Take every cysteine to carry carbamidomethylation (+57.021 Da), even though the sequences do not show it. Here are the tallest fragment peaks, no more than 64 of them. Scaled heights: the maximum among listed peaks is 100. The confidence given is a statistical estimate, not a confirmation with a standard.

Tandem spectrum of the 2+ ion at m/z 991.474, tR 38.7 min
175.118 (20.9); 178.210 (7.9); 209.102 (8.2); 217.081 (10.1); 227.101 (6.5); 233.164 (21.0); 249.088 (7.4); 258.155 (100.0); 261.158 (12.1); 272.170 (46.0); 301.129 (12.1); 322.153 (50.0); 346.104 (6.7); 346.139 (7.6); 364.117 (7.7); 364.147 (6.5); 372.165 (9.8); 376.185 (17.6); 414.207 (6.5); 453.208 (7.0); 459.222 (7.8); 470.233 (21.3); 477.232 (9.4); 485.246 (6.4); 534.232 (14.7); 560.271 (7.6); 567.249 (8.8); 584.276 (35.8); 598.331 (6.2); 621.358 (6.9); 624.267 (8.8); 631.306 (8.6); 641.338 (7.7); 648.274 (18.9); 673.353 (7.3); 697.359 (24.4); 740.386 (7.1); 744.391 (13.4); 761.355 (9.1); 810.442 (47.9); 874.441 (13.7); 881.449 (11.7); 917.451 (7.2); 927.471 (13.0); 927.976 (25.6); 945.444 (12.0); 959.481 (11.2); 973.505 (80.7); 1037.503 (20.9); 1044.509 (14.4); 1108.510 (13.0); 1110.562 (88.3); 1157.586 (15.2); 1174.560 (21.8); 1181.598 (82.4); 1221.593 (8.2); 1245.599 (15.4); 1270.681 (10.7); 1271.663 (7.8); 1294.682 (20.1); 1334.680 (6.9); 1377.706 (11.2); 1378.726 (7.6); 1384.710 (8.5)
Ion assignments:
y1: 175.118
y2: 322.153
y4: 534.232
y5: 648.274
y6: 761.355
y7: 874.441
y8: 1037.503
y9: 1174.560
y10: 1245.599
b2: 261.158
b3: 376.185
b4: 477.232
b5: 624.267
b8: 945.444
b9: 1108.510
b10: 1221.593
b11: 1334.680
y2-CH4SO: 258.155
y4-CH4SO: 470.233
y5-CH4SO: 584.276
y6-CH4SO: 697.359
y7-CH4SO: 810.442
y8-CH4SO: 973.505
y9-CH4SO: 1110.562
y10-CH4SO: 1181.598
y11-CH4SO: 1294.682
b4-H2O: 459.222
b5-CH4SO: 560.271
b6-CH4SO: 673.353
b7-CH4SO: 744.391
b8-CH4SO: 881.449
b9-CH4SO: 1044.509
b10-CH4SO: 1157.586
b11-CH4SO: 1270.681
a2: 233.164
a8: 917.451
precursor-CH4SO²⁺: 959.481
internal DTM(ox)-H2O: 346.104
internal FDT-H2O: 346.139
internal DTM(ox): 364.117
internal FDT: 364.147
internal AHY: 372.165
internal IAHY: 485.246
Best match: LFDTM(ox)IAHYLINPDM(ox)R
Chance of being right: 0.99
Close rivals: none
PTMs: oxidation on M5 and oxidation on M15
Formula: C88H136N22O26S2
Bonds covered: 13 of 15
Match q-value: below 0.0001
Protein match: DNA polymerase I (polA, A5FJH6)
Organism: Flavobacterium johnsoniae
Observed mass: 1980.933 Da
Order not shown by the fragments: L1-F2, P13-D14

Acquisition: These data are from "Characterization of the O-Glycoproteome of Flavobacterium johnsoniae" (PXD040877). Biological source: Flavobacterium johnsoniae UW101. Experimental condition: strain: UW101; material: soluble fraction; extract: SDS-PAGE gel bands, trypsin digest. Digestion was done with trypsin. The mass spectrometer used for acquisition was Orbitrap Fusion Lumos.